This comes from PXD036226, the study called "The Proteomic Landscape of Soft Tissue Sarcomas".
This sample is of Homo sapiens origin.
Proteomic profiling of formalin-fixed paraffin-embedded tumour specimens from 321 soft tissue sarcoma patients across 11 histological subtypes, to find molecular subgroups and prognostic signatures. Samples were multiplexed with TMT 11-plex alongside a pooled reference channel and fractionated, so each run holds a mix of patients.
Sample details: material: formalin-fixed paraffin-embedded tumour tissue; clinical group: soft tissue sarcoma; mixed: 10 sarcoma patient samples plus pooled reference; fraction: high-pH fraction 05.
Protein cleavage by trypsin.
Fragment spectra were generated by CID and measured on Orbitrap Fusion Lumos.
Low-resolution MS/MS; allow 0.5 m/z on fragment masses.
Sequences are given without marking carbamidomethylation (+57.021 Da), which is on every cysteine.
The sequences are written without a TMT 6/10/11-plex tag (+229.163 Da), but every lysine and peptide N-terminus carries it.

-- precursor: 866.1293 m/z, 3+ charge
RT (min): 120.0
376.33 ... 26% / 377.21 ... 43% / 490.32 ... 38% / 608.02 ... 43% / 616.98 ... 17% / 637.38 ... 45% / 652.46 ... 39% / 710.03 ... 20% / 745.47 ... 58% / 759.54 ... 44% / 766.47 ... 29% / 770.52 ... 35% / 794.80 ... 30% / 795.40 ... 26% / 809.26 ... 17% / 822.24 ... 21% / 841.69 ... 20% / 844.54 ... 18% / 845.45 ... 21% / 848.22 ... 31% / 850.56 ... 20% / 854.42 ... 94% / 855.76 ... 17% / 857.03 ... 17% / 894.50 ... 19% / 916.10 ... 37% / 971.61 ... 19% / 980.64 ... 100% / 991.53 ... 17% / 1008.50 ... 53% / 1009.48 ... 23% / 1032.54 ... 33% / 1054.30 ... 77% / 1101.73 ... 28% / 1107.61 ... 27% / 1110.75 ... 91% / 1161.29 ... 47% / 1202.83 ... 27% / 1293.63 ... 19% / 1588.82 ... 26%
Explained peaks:
ion	m/z
y3 +TTR	377.21
y4 +L	490.32
y5 +F	637.38
y6 +E	766.47
y7 +Q	894.50
y8 +N	1008.50
y9 +V	1107.61
y11 +DA	1293.63
b6	770.52
b8 +DF	1032.54
b10 2+ +SL	616.98
b11 2+ +A	652.46
b12 2+ +D	710.03
b13 2+ +A	745.47
b14 +V	1588.82
b14 2+	794.80
b16 2+ +NQ	916.10
b17 2+ +E	980.64
b18 2+ +F	1054.30
b19 2+ +L	1110.75
b20 2+ +T	1161.29
y8-NH3	991.53
b17-H2O 2+	971.61
b21-H2O 2+	1202.83
b19-H2O 2+ or b9-H2O	1101.73
y8 isotope	1009.48
Best hit: GAGELLDFSLADAVNQEFLTTR (probable, 90%)
PTMs: only the fixed ones
Theoretical neutral mass: 2595.3383 Da
From protein: Desmin (DES, P17661)
Peptide ends: one end was not made by the enzyme